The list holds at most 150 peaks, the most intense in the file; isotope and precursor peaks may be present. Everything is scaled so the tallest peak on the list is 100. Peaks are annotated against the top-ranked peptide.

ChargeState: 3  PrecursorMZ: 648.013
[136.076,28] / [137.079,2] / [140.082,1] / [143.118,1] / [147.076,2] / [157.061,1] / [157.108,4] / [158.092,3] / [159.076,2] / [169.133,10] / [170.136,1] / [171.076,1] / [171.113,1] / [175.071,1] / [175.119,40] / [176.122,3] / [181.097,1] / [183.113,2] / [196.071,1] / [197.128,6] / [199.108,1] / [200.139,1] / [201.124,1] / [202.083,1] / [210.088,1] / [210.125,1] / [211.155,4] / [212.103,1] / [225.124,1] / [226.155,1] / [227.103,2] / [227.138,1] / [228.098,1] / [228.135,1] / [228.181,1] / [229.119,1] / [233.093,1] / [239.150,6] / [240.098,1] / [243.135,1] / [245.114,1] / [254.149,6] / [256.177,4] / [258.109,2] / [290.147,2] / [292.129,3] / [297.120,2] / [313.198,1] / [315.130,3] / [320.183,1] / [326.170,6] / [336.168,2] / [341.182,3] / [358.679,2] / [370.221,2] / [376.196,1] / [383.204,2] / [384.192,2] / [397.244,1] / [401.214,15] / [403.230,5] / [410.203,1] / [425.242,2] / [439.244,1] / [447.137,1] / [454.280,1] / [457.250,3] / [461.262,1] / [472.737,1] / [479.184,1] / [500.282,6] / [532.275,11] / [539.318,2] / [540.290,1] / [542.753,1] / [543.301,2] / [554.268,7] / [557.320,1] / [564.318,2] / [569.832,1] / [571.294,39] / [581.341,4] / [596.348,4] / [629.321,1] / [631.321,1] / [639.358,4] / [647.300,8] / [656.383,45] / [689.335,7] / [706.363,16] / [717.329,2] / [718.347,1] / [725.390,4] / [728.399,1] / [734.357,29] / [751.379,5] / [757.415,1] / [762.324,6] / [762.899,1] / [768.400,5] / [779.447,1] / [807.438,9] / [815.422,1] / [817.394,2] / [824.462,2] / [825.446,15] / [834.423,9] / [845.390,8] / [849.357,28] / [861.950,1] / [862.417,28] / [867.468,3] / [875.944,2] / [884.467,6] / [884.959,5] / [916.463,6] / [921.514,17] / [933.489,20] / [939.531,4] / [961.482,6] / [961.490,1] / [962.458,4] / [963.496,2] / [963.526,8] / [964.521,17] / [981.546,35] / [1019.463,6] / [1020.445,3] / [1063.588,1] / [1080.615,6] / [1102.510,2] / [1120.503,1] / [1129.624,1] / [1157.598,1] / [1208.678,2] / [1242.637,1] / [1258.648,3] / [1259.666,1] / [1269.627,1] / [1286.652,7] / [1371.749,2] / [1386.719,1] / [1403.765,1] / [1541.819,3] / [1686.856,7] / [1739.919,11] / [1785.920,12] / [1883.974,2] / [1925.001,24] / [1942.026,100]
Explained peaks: 136.08 [imm. Y], 137.08 [imm. Y 13C], 157.11 [y1-H2O], 158.09 [y1-NH3], 169.13 [internal VP-CO], 170.14 [internal VP-CO 13C], 175.12 [y1], 176.12 [y1 13C], 197.13 [internal VP], 199.11 [internal PE-CO], 200.14 [internal QV-CO], 201.12 [internal VE-CO], 202.08 [internal SN], 227.10 [internal PE], 228.14 [internal QV], 228.18 [a2], 229.12 [internal VE], 239.15 [b2-NH3], 256.18 [b2], 292.13 [internal YQ], 313.20 [b3], 320.18 [y5-NH3^2], 326.17 [internal PVE], 358.68 [b7-H2O^2], 370.22 [b4], 383.20 [y3-H2O], 384.19 [y3-NH3], 401.21 [y3], 425.24 [internal VPVE], 439.24 [b5-H2O], 457.25 [b5], 472.74 [b9-NH3^2], 540.29 [y4-NH3], 543.30 [a6], 554.27 [b6-NH3], 557.32 [y4], 571.29 [b6], 581.34 [internal PVEVR], 639.36 [y5-NH3], 656.38 [y5], 706.36 [a7], 717.33 [b7-NH3], 734.36 [b7], 762.90 [b14-NH3^2], 768.40 [y6-NH3], 815.42 [y14^2], 834.42 [a8], 845.39 [b8-NH3], 862.42 [b8], 867.47 [y7-NH3], 875.94 [b16-NH3^2], 884.47 [b16^2], 933.49 [a9], 961.48 [b9], 964.52 [y8-NH3], 981.55 [y8], 1063.59 [y9-NH3], 1080.62 [y9], 1157.60 [b11], 1208.68 [y10], 1258.65 [a12], 1269.63 [b12-NH3], 1286.65 [b12], 1371.75 [y11], 1541.82 [b14], 1686.86 [y15], 1785.92 [y16], 1942.03 [parent]
Possible sequences:
1. RVGGSNYQVPVEVRPER [99%]
Molecular formula: C83H136N28O26; Intensity explained: 68%; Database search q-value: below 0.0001; Protein: Small ribosomal subunit protein uS7 (rpsG, A0A0B6A5Y4); Organism: Priestia megaterium; Neutral mass: 1941.017 Da
Probably mixed in: SSTGLSDDEIDR, 2+, precursor 647.79. Ions: 175.07 [b2], 290.15 [y2], 403.23 [y3], 532.28 [y4], 647.30 [y5], 762.32 [y6], 849.36 [y7], 1019.46 [y9]

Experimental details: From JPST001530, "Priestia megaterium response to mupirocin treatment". Sample from Priestia megaterium NBRC 15308 = ATCC 14581. Sample conditions: strain: NBRC 15308 (ATCC 14581). Proteins were cut into peptides with trypsin. These spectra were measured on Q Exactive.